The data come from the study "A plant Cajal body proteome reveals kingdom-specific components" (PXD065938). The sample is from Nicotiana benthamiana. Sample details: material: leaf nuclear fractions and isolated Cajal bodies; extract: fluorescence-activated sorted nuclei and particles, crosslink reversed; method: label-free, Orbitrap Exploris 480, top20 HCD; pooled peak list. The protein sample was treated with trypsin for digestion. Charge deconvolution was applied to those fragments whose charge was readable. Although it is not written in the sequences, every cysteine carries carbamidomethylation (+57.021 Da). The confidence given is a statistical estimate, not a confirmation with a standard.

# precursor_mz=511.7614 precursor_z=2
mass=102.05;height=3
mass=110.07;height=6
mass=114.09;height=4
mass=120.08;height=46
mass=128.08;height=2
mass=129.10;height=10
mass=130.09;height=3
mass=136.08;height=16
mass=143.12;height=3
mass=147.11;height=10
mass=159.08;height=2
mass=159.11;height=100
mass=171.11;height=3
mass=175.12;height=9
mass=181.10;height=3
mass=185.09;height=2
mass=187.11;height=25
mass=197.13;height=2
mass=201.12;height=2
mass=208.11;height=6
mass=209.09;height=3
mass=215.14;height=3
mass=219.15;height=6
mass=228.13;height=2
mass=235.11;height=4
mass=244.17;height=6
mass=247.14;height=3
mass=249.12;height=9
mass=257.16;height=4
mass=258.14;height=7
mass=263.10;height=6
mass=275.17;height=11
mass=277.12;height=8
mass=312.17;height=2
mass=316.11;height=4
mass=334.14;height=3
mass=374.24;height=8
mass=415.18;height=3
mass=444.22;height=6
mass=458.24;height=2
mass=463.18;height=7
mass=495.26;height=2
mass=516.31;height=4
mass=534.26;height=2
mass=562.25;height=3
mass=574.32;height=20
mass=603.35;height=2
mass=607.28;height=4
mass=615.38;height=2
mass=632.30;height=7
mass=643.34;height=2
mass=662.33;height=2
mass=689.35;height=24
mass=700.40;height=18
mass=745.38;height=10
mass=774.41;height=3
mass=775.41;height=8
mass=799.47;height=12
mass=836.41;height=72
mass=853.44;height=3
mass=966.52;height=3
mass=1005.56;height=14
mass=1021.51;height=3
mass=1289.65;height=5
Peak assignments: 147.11: y1 | 275.17: y2 | 374.24: y3 | 574.32: y5 | 689.35: y6 | 836.41: y7 | 187.11: b2 | 129.10: y1-H2O | 130.09: y1-NH3 | 257.16: y2-H2O | 258.14: y2-NH3 | 159.11: a2 | 219.15: int(VF-CO) | 228.13: int(VQ) | 235.11: int(FD-CO) | 247.14: int(VF) | 263.10: int(FD) | 316.11: int(DAE) | 334.14: int(FDA) | 415.18: int(DAEV) | 463.18: int(FDAE) | 102.05: immonium E | 120.08: immonium F
Suggested sequence: SVFDAEVQK (99%)
PTMs: none
Chemical formula: C45H71N11O16
Error: +0.2 ppm
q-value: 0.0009
Measured neutral mass: 1021.508 Da